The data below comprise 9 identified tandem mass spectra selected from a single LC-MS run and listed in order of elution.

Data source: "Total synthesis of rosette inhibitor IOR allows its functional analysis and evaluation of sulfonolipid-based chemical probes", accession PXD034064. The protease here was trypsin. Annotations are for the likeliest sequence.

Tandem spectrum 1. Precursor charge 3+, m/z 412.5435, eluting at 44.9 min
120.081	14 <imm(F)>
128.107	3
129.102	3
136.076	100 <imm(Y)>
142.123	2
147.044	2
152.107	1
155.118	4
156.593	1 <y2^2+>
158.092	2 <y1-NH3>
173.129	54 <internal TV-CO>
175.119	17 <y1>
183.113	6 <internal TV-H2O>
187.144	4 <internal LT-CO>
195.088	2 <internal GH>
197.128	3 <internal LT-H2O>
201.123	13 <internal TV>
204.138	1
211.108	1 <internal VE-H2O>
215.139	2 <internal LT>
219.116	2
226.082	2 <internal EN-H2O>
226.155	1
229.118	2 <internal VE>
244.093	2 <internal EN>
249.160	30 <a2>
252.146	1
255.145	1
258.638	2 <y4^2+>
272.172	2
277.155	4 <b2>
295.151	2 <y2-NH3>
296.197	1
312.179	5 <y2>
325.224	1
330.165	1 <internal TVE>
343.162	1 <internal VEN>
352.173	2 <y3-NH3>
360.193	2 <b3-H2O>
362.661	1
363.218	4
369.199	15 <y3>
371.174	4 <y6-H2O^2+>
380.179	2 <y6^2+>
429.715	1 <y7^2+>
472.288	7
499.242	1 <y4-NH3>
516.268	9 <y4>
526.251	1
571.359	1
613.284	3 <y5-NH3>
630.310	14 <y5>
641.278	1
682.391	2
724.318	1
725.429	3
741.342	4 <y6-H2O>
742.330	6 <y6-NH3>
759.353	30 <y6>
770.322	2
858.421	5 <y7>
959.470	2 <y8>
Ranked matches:
1. YLTVENFGHR: secure
PTMs: none
Precursor mass error: -0.6 ppm
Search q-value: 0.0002
Taxon: Salpingoeca rosetta

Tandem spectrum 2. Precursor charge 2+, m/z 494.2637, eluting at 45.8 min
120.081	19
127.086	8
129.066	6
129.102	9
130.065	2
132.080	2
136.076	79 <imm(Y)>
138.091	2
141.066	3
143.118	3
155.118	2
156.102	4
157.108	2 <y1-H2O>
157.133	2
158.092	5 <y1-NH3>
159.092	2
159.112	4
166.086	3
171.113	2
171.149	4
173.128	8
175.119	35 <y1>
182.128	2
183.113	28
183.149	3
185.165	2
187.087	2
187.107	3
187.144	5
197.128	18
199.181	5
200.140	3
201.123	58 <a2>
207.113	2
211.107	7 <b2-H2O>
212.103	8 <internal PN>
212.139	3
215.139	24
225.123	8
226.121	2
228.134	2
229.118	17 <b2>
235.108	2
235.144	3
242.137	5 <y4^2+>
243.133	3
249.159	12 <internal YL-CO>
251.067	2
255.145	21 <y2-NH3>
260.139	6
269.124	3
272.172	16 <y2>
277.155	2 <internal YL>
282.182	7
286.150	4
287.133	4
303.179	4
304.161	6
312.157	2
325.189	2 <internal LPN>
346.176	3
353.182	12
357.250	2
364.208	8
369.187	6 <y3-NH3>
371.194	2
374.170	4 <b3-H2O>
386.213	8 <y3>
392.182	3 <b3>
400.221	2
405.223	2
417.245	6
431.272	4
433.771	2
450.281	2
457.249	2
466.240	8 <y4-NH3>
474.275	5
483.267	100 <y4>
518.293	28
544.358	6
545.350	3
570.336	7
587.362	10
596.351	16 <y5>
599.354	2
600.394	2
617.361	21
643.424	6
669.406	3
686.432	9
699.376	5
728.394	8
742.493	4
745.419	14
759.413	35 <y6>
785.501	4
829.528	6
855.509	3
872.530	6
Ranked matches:
1. EVYLPNPR: probable
PTMs: none
Precursor mass error: -5.7 ppm
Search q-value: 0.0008
Taxon: Salpingoeca rosetta

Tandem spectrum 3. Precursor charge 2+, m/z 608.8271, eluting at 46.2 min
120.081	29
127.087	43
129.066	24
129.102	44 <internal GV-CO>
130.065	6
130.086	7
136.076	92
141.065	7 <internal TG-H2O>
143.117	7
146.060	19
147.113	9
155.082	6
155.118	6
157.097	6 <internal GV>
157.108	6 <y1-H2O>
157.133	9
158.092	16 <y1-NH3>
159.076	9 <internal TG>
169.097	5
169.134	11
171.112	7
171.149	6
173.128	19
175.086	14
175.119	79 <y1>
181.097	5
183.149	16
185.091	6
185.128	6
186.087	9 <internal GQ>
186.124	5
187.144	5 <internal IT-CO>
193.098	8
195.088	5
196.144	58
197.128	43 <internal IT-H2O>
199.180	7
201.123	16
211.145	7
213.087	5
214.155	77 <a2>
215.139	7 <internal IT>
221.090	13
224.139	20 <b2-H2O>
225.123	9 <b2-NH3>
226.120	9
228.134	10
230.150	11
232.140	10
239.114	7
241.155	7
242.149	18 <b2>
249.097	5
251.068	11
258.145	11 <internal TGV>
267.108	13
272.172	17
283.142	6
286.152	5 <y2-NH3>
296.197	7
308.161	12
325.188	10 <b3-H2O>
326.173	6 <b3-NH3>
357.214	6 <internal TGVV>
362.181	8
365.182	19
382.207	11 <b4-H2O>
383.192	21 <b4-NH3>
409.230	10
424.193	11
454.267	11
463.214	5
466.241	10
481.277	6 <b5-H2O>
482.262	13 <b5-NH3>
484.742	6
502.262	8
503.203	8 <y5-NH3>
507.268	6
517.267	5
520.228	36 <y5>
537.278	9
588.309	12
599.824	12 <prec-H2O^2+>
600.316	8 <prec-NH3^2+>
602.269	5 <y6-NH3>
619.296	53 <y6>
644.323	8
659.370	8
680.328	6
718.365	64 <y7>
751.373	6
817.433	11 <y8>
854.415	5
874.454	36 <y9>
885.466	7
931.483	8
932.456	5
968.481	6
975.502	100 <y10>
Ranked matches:
1. QITGVVVGCGQR: probable
Taxon: Salpingoeca rosetta

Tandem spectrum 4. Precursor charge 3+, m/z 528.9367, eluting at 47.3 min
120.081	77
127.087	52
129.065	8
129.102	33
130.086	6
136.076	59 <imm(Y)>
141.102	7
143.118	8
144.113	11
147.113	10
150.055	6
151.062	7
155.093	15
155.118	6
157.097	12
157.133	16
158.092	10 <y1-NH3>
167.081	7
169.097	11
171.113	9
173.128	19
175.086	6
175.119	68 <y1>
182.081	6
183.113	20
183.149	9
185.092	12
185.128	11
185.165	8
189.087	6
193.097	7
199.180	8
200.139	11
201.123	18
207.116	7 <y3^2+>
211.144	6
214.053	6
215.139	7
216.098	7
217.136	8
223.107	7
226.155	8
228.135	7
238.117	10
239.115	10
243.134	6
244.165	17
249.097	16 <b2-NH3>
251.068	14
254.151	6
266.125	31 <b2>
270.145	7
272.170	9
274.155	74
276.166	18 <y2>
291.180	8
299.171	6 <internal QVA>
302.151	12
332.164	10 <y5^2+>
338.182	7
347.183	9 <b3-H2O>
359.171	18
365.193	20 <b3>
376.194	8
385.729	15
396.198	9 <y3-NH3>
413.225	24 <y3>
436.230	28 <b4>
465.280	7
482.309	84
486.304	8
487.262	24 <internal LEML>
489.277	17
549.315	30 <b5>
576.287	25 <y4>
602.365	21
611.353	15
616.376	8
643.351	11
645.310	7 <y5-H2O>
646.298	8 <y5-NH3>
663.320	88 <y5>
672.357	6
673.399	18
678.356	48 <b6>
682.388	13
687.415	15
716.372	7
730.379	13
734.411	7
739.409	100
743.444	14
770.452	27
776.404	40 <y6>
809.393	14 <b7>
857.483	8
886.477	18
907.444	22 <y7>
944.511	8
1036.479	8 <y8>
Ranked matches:
1. HQVALEMLSYHTR: secure
PTMs: none
Precursor mass error: +0.3 ppm
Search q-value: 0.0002
Taxon: Salpingoeca rosetta

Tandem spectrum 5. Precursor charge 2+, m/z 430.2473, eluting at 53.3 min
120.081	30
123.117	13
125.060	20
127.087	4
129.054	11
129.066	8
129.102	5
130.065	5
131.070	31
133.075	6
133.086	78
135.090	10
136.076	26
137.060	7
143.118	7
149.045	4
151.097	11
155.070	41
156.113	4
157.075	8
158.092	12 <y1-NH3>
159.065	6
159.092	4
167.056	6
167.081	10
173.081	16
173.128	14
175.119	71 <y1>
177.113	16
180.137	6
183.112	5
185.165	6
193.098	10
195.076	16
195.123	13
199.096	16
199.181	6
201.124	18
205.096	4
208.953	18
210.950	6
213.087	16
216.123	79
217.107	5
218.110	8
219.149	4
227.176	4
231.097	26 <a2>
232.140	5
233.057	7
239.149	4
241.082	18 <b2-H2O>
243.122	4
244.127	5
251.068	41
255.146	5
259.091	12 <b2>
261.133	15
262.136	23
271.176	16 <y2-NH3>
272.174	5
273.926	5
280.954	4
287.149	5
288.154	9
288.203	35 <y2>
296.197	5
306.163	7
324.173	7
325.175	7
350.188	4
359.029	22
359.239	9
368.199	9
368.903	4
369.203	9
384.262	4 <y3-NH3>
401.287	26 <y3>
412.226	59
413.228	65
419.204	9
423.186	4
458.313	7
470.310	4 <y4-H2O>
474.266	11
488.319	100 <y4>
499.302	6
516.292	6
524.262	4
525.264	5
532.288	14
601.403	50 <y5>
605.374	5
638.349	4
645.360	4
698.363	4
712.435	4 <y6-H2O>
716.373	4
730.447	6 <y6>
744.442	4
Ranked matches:
1. EELSLLR: secure
PTMs: none
Precursor mass error: -1.2 ppm
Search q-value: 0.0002
Taxon: Salpingoeca rosetta

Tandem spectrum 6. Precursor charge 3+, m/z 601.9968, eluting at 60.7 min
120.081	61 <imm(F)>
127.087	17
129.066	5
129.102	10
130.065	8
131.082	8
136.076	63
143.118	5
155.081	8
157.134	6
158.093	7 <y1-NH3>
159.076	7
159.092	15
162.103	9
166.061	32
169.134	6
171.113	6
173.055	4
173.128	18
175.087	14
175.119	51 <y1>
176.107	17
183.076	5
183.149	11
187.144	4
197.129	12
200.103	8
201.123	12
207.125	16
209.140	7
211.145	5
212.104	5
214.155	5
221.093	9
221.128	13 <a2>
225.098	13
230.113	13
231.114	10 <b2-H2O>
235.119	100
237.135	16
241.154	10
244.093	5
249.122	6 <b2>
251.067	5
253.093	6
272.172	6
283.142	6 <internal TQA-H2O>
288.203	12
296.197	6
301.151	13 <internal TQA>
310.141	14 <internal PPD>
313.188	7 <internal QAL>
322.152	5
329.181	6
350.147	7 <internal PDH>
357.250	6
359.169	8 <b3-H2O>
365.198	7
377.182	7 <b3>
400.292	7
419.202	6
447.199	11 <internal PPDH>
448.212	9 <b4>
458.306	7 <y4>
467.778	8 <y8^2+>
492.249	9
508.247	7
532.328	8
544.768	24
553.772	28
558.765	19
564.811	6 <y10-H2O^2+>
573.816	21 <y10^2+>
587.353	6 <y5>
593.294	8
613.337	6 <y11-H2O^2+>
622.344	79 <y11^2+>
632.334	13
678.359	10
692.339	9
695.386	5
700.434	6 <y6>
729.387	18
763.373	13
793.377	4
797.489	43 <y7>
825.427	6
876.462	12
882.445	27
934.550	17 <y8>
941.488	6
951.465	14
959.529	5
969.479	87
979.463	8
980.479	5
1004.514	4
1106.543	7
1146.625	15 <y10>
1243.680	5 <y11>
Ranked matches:
1. FTQALPPDHPLEIVAR: secure
PTMs: none
Precursor mass error: +0.4 ppm
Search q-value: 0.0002
Taxon: Salpingoeca rosetta

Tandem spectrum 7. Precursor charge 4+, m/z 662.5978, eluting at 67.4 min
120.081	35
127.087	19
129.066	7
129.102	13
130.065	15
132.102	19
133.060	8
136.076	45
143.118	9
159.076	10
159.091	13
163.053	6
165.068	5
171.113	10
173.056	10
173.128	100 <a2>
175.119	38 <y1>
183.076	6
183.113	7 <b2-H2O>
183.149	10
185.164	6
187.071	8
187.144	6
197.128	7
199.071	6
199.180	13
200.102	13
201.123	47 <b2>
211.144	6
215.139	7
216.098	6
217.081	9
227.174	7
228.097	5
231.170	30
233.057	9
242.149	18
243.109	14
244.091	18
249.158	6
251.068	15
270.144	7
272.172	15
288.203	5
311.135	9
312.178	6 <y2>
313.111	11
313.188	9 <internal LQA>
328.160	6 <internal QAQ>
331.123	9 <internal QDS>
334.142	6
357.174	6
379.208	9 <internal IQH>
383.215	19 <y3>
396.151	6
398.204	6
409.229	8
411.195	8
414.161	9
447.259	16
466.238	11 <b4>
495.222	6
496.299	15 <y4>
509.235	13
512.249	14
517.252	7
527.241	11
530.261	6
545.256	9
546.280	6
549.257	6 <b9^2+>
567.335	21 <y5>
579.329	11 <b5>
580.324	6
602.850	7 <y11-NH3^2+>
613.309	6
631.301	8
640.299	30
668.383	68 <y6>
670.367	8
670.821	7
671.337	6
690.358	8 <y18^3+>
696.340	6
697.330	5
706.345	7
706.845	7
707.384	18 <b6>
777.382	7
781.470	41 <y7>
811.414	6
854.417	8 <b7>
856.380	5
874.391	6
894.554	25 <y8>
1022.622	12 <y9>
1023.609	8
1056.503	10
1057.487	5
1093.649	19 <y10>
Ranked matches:
1. SIQHLQM(ox)QDSELQAQLITALAHR: secure
PTMs: oxidation on M7
Precursor mass error: +2.8 ppm
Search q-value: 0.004
Taxon: Salpingoeca rosetta

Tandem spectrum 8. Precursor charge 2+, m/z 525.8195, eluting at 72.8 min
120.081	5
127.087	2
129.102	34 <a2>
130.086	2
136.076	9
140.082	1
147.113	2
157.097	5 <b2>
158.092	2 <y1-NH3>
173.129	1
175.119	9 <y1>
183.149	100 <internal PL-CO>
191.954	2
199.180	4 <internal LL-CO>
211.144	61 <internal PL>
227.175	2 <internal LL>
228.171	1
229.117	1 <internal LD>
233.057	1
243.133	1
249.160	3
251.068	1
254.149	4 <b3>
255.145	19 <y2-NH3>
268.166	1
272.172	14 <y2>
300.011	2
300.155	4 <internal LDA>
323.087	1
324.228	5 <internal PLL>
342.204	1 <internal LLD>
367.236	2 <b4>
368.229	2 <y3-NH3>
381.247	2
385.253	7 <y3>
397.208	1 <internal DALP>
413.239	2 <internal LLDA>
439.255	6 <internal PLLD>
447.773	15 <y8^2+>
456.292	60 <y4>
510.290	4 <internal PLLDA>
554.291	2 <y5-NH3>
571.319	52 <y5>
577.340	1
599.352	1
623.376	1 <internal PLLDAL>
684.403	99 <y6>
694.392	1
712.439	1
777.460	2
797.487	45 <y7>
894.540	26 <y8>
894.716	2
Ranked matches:
1. GVPLLDALPR: secure
PTMs: none
Precursor mass error: +1.1 ppm
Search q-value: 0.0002
Taxon: Salpingoeca rosetta

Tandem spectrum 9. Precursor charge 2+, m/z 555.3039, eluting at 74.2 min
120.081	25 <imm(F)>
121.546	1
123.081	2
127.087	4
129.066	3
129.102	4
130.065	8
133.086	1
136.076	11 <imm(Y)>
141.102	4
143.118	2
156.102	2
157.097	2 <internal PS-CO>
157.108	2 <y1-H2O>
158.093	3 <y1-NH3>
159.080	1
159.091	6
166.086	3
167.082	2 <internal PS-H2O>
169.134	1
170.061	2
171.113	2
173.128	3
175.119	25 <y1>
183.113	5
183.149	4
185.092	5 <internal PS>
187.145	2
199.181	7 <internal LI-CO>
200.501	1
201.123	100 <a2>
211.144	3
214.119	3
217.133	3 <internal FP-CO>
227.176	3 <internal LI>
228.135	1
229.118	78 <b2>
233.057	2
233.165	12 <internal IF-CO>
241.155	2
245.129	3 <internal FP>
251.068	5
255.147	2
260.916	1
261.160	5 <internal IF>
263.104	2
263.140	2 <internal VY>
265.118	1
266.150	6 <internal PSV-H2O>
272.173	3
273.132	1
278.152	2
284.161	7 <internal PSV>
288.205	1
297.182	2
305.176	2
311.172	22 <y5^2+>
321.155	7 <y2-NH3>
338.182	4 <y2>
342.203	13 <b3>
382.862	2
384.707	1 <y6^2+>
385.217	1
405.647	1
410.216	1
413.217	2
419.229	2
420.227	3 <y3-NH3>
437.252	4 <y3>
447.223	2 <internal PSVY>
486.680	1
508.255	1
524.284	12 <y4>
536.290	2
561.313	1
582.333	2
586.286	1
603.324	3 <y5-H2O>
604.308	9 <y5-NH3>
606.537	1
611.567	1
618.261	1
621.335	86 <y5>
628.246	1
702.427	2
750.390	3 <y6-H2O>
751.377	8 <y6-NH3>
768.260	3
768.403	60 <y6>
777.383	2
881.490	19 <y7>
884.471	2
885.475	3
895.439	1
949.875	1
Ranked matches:
1. DLIFPSVYR: secure
PTMs: none
Precursor mass error: +1.4 ppm
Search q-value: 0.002
Taxon: Salpingoeca rosetta